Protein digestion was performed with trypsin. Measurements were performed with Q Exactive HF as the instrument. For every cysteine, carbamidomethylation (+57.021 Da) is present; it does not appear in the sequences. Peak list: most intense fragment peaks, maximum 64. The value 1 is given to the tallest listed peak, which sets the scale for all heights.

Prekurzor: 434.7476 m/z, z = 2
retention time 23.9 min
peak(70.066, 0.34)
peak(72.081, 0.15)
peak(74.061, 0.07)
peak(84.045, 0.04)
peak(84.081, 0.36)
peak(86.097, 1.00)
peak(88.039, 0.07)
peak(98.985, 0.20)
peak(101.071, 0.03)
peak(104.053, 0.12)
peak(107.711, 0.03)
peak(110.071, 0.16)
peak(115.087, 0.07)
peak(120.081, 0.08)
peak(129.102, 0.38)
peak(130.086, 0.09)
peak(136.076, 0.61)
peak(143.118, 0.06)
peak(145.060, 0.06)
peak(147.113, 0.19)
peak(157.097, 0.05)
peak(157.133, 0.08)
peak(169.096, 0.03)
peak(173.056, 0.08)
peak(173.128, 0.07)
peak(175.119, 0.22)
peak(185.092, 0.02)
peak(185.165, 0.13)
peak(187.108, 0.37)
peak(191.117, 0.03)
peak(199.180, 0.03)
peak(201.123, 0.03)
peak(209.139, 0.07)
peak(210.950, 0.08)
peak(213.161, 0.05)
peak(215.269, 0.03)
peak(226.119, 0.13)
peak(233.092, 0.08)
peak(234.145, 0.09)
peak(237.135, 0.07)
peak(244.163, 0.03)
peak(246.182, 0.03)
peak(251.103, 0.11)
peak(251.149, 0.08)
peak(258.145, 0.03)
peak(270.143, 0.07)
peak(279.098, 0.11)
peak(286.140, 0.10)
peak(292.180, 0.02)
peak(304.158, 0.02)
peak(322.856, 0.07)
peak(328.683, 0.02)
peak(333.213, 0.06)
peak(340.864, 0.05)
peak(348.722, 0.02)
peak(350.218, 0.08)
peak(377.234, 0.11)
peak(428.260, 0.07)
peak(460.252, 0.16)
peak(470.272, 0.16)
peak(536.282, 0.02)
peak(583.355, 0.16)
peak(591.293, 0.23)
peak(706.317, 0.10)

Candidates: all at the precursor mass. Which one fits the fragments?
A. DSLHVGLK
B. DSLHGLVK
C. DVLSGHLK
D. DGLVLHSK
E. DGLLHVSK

Answer E: DGLLHVSK. Totals of matched b and y ions: 2 for A, 3 for B, 2 for C, 8 for D and 11 for E.

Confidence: 0.99
Assigned peaks:
147.113	y1
234.145	y2
333.213	y3
470.272	y4
583.355	y5
292.180	y5^2
348.722	y6^2
377.234	y7^2
173.056	b2
286.140	b3
536.282	b5
129.102	y1-H2O
130.086	y1-NH3
88.039	a1
145.060	a2
258.145	a3
350.218	internal LHV
72.081	imm V
84.081	imm K-NH3
86.097	imm L/I
110.071	imm H